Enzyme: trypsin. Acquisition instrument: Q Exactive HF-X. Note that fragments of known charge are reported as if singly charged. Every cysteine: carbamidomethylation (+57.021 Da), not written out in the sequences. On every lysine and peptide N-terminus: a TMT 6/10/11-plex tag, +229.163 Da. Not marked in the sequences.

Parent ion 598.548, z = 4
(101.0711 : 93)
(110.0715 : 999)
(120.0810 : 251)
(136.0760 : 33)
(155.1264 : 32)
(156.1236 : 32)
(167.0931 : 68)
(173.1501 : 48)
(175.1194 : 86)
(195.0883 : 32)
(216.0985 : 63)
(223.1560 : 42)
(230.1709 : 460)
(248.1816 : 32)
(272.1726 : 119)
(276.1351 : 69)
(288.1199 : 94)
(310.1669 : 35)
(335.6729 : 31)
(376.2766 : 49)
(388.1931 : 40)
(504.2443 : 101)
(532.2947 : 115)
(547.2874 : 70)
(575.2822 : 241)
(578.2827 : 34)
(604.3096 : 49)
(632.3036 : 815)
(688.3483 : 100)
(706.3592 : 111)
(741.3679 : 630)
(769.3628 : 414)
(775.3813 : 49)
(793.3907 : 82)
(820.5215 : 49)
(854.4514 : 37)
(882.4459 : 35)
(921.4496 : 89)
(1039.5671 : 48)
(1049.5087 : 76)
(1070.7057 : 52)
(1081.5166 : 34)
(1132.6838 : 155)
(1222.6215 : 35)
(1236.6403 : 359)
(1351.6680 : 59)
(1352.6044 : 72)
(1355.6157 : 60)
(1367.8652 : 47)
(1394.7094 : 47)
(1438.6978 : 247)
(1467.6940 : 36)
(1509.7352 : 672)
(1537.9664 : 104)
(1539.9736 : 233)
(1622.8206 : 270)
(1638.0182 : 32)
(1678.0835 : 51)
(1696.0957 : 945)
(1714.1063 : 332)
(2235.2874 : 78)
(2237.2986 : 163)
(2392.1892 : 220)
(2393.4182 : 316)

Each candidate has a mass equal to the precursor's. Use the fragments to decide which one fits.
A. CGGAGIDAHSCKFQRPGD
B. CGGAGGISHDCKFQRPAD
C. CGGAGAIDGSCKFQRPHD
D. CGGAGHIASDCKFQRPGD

Choice D (CGGAGHIASDCKFQRPGD).

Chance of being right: 99%
Peak identities: imm Q (101.0711); imm H (110.0715); imm F (120.0810); internal-GH-CO (167.0931); internal-GH (195.0883); intact tag (230.1709); internal-FQ (276.1351); y3 (288.1199); b3 (504.2443); a4 (547.2874); b4 (575.2822); a5 (604.3096); b5 (632.3036); a6 (741.3679); b6 (769.3628); a7 (854.4514); b7 (882.4459); y8 (1236.6403); y9 (1351.6680); y10 (1438.6978); y11 (1509.7352); y12 (1622.8206)